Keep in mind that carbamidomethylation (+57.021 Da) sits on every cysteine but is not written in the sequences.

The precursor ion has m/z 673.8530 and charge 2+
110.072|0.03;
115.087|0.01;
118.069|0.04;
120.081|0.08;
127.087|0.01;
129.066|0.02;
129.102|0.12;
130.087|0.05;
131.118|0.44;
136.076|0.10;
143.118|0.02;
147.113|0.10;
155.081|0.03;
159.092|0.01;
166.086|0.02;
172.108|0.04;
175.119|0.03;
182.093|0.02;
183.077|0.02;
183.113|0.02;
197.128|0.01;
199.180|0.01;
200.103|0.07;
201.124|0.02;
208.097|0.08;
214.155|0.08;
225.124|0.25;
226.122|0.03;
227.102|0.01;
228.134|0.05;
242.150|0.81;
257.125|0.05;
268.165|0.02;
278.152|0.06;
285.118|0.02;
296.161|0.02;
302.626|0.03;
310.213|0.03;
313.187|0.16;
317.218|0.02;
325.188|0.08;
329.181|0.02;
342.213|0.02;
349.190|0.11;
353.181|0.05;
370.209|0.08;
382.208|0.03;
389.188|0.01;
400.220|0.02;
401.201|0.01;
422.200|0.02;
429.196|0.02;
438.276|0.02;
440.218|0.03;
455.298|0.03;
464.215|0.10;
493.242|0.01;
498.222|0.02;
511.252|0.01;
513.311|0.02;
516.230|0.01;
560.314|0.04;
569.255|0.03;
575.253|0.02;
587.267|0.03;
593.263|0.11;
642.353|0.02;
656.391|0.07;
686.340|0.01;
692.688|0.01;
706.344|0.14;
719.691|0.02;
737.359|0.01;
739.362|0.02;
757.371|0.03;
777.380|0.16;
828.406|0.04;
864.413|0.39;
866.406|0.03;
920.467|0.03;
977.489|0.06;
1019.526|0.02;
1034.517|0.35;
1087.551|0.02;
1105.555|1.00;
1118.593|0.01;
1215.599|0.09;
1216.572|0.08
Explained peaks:
y1 +K	147.11
y2 +M	278.15
y3 +A	349.19
y4 +D	464.22
y5 +E	593.26
y6 +L	706.34
y7 +A	777.38
y8 +S	864.41
y9 +L	977.49
y10 +G	1034.52
y11 +A	1105.56
b2 +IQ	242.15
b3 +A	313.19
b4 +G	370.21
y1-H2O	129.10
y1-NH3	130.09
y5-H2O	575.25
y11-H2O	1087.55
y12-H2O	1215.60
b2-NH3	225.12
b3-NH3	296.16
b4-NH3	353.18
a2	214.16
a4	342.21
internal AG	129.07
internal QA-CO	172.11
internal LS-H2O	183.11
internal QA	200.10
internal LS	201.12
internal QAG	257.13
internal AGLS	329.18
internal SALE	401.20
internal ALED	429.20
Best candidate: IQAGLSALEDAMK
Assignment confidence: near certain, 99%
Alternatives: none found
Modified residues: none; Monoisotopic mass: 1345.6912 Da; Precursor mass error: +0.2 ppm; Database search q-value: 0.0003; Source protein: PDZ domain-containing protein (LOC100821847, I1H3B2); Position in protein: 269-281

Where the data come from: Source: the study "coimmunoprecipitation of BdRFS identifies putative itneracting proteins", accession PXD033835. Species sampled: Brachypodium distachyon. Sample conditions: material: leaf; health: healthy; extract: co-immunoprecipitation eluate, in-gel trypsin digest. Digestion: trypsin. Data were collected on Q Exactive HF. Processing: isotope clusters collapsed and converted to charge 1; other peaks left as measured.